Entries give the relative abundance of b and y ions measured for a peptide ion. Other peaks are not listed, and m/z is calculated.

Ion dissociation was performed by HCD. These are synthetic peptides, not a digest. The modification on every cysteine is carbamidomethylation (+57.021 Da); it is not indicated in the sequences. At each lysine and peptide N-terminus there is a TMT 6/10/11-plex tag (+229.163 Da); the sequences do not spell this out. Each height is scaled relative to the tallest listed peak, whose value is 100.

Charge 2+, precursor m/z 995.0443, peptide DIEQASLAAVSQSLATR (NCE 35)
mz=175.119 int=28 y1; mz=276.167 int=6 y2; mz=345.197 int=100 b1
mz=347.204 int=9 y3; mz=458.281 int=46 b2; mz=460.288 int=8 y4
mz=547.320 int=10 y5; mz=587.324 int=74 b3; mz=675.378 int=7 y6
mz=715.382 int=53 b4; mz=762.410 int=26 y7; mz=786.419 int=38 b5
mz=861.479 int=15 y8; mz=873.452 int=36 b6; mz=932.516 int=29 y9
mz=1003.553 int=38 y10; mz=1057.573 int=32 b8; mz=1116.637 int=21 y11
mz=1128.610 int=29 b9; mz=1203.669 int=40 y12; mz=1227.678 int=18 b10
mz=1274.706 int=31 y13; mz=1314.710 int=4 b11; mz=1402.765 int=23 y14
mz=1442.769 int=2 b12; mz=1531.807 int=26 y15; mz=1644.891 int=18 y16
mz=1814.970 int=4 b16

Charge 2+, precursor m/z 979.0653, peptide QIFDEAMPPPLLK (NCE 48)
mz=358.229 int=100 b1; mz=376.276 int=31 y1; mz=471.313 int=28 b2
mz=489.360 int=17 y2; mz=602.444 int=5 y3; mz=618.381 int=10 b3
mz=699.497 int=17 y4; mz=733.408 int=46 b4; mz=796.549 int=14 y5
mz=862.451 int=26 b5; mz=893.602 int=3 y6; mz=933.488 int=11 b6
mz=1064.528 int=2 b7

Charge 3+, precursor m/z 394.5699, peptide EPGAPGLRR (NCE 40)
mz=166.114 int=2 y2++; mz=175.119 int=76 y1; mz=222.656 int=1 y3++
mz=251.166 int=2 y4++; mz=299.693 int=32 y5++; mz=331.220 int=33 y2
mz=335.211 int=7 y6++; mz=359.213 int=100 b1; mz=363.722 int=5 y7++
mz=412.248 int=36 y8++; mz=456.266 int=14 b2; mz=501.326 int=6 y4
mz=504.295 int=2 b8++; mz=513.287 int=76 b3; mz=584.324 int=15 b4
mz=598.378 int=11 y5; mz=726.437 int=6 y7; mz=738.398 int=2 b6
mz=823.490 int=3 y8

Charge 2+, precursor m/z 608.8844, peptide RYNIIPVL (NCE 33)
mz=132.102 int=2 y1; mz=231.170 int=7 y2; mz=328.223 int=67 y3
mz=388.734 int=28 b4++; mz=441.307 int=2 y4; mz=445.276 int=100 b5++
mz=493.803 int=67 b6++; mz=543.337 int=51 b7++; mz=776.462 int=14 b4
mz=889.546 int=40 b5

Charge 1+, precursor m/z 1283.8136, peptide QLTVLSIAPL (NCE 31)
mz=229.155 int=7 y2; mz=358.229 int=52 b1; mz=471.313 int=44 b2
mz=572.361 int=69 b3; mz=671.429 int=100 b4; mz=784.513 int=70 b5
mz=871.545 int=80 b6; mz=984.629 int=19 b7; mz=1055.666 int=36 b8

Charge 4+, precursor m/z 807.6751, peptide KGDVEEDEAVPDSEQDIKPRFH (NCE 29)
mz=156.077 int=8 y1; mz=294.218 int=2 b1++; mz=322.728 int=1 b2++
mz=380.242 int=77 b3++; mz=429.776 int=7 b4++; mz=457.282 int=3 y5++
mz=494.297 int=19 b5++; mz=513.824 int=53 y6++; mz=556.299 int=18 y4
mz=558.819 int=15 b6++; mz=566.632 int=9 y12+++; mz=571.338 int=2 y7++
mz=599.655 int=1 y13+++; mz=616.332 int=41 b7++; mz=635.367 int=17 y8++
mz=680.853 int=39 b8++; mz=699.888 int=2 y9++; mz=716.372 int=77 b9++
mz=743.404 int=56 y10++; mz=759.477 int=3 b3; mz=765.906 int=100 b10++
mz=800.918 int=3 y11++; mz=849.444 int=86 y12++; mz=871.946 int=24 b12++
mz=891.467 int=6 b18+++; mz=898.978 int=9 y13++; mz=913.557 int=3 y5
mz=934.497 int=9 y14++; mz=979.983 int=3 b14++; mz=999.018 int=9 y15++
mz=1024.875 int=19 b21+++; mz=1026.641 int=4 y6; mz=1056.532 int=4 y16++
mz=1101.526 int=11 b16++; mz=1121.053 int=4 y17++; mz=1141.668 int=1 y7
mz=1235.108 int=9 y19++; mz=1431.737 int=1 b9; mz=1530.805 int=3 b10
mz=1697.881 int=1 y12